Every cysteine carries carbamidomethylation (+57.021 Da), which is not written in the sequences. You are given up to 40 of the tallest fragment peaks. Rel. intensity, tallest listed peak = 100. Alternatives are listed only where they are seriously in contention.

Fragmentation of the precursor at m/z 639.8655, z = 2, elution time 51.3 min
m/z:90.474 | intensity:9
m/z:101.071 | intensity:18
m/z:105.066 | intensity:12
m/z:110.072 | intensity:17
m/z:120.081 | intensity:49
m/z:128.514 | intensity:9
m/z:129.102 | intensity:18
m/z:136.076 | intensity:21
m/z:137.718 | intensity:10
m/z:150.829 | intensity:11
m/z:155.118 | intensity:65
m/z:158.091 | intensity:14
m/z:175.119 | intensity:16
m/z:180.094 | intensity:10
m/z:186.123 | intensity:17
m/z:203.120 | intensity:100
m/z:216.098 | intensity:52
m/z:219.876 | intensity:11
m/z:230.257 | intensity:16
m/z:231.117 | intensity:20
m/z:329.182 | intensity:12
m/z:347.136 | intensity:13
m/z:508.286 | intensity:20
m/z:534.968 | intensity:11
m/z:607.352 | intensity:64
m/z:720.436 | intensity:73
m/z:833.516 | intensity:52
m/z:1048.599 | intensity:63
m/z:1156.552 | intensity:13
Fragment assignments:
175.119,y1 +R
508.286,y4 +FVS
607.352,y5 +V
720.436,y6 +L
833.516,y7 +L
1048.599,y9 +SQ
231.117,b2 +VM
158.091,y1-NH3
203.120,a2
216.098,internal-SQ
329.182,internal-SQL
347.136,internal-MSQ
101.071,immonium Q
120.081,immonium F
Proposed peptides:
- VMSQLLVFVSR (0.99)
Elemental formula: C58H99N15O15S; Intensity explained: 69%; Backbone bonds with an ion: 6 of 10; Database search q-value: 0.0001; Protein's organism: Toxoplasma gondii; Residues whose order the peaks leave open: V1-M2, S3-Q4, F8-S10

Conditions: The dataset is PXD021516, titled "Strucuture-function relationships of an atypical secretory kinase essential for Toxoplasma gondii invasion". The origin of the sample is Toxoplasma gondii GT1. Peptides were generated by digestion with trypsin. Analysis was carried out on Q Exactive Plus.